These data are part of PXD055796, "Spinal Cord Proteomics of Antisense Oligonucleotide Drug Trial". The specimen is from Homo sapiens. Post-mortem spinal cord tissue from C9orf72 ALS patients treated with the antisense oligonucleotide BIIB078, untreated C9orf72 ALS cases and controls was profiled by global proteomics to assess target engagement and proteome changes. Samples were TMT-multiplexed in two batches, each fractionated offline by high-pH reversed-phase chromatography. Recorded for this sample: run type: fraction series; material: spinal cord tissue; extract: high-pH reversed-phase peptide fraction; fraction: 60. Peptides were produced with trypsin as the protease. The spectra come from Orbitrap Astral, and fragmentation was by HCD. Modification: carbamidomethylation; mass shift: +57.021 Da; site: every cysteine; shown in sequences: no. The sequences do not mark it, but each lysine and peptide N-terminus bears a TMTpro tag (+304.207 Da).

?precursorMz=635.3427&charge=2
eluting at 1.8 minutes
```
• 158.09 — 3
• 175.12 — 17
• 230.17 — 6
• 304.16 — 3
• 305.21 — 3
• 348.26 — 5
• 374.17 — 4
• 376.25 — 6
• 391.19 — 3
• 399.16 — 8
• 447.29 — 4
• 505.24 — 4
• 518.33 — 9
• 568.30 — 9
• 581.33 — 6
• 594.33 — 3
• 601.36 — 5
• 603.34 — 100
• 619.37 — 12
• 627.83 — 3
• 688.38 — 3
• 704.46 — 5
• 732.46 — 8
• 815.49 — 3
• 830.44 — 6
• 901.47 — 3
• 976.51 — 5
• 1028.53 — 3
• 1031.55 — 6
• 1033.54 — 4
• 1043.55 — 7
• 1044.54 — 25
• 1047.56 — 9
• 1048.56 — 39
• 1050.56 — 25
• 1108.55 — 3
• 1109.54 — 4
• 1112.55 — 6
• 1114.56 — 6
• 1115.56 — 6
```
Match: AAATLM(+15.99)SER (prob. 0.99)
Molecular formula: C46[13C]7H93N13[15N]2O18S
Theoretical neutral mass: 1268.6719 Da
Precursor mass error: -0.8 ppm
Matched intensity: 50%
Bonds covered: 8 of 8
Source protein: Band 3 anion transport protein (SLC4A1, P02730)
Explained peaks:
ion	m/z
precursor-CH4SO++	603.34
y1+	175.12
b4+	619.37
b3+	518.33
b5+	732.46
y8-CH4SO+	830.44
b1+	376.25
a1+	348.26
b4-H2O+	601.36
a5+	704.46
b2+	447.29
y3-NH3+	374.17
whole tag	305.21
b6-CH4SO+	815.49
y3+	391.19
y2+	304.16
y1-NH3+	158.09